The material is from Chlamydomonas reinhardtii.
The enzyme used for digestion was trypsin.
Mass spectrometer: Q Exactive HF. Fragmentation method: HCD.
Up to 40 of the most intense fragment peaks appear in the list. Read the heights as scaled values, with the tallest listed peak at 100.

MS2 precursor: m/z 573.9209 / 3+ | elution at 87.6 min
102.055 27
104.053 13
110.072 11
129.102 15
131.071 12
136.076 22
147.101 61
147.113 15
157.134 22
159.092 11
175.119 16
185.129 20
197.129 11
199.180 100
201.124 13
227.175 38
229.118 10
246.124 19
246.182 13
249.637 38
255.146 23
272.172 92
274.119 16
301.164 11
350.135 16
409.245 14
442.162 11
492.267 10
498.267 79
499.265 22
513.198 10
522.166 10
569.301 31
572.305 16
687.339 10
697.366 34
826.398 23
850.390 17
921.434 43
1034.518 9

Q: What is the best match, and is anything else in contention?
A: {"SWTC(+57.02)MEVEGAAPEPR": 0.99}

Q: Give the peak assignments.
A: 272.172 -> y2 | 498.267 -> y4 | 249.637 -> y4++ | 697.366 -> y7 | 569.301 -> y5 | 102.055 -> Imm-E | 255.146 -> y2-NH3 | 826.398 -> y8 | 246.124 -> a2 | 274.119 -> b2 | 175.119 -> y1 | 201.124 -> EV-CO internal | 104.053 -> Imm-M | 159.092 -> Imm-W | 229.118 -> EV internal | 522.166 -> TC(+57.02)ME internal

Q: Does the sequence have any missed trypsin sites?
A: Missed cleavages: none.

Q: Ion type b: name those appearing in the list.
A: b2.

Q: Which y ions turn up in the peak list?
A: y1, y2, y4, y5, y7 and y8.